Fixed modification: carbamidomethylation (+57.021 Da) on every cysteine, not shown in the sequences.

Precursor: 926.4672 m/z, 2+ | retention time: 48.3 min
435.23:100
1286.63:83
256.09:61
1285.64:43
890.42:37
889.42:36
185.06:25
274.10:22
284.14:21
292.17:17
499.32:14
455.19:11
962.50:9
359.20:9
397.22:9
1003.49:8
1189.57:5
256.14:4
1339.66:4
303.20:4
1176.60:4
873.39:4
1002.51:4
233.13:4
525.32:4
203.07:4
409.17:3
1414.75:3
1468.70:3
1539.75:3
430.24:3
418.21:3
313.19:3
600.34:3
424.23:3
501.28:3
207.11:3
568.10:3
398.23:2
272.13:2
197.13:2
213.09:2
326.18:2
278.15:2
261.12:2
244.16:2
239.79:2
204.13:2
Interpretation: AIQAEYDVAYQVAAPSR
Conf.: 0.90
Mass error: +1.9 ppm | Intensity explained: 14% | Backbone bonds with an ion: 9 of 16 | Protein's organism: Leishmania mexicana
Annotation:
y3 +PSR	359.20
y4 +A	430.24
y5 +A	501.28
y6 +V	600.34
y9 +AYQ	962.50
y11 +DV	1176.60
y12 +Y	1339.66
y13 +E	1468.70
y14 +A	1539.75
b3 +AIQ	313.19
b8	890.42
b8-NH3	873.39

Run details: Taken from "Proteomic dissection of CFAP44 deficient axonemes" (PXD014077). organism=Leishmania mexicana MHOM/GT/2001/U1103. Promastigotes extracted with 1% octylglucoside, then 1M NaCl; flagellar skeletons purified by sucrose gradient centrifugation; FASP tryptic digestion; LC-MS/MS on Q Exactive; label-free quantitation (SINQ). Experimental condition: strain: MHOM/GT/2001/U1103 Cas9 T7; material: flagellar skeletons (axonemes) of promastigotes; genotype: parental (Cas9 T7); extract: detergent- and salt-insoluble flagellar skeleton fraction. The enzyme used for digestion was trypsin. Instrument = Q Exactive; fragmentation = HCD.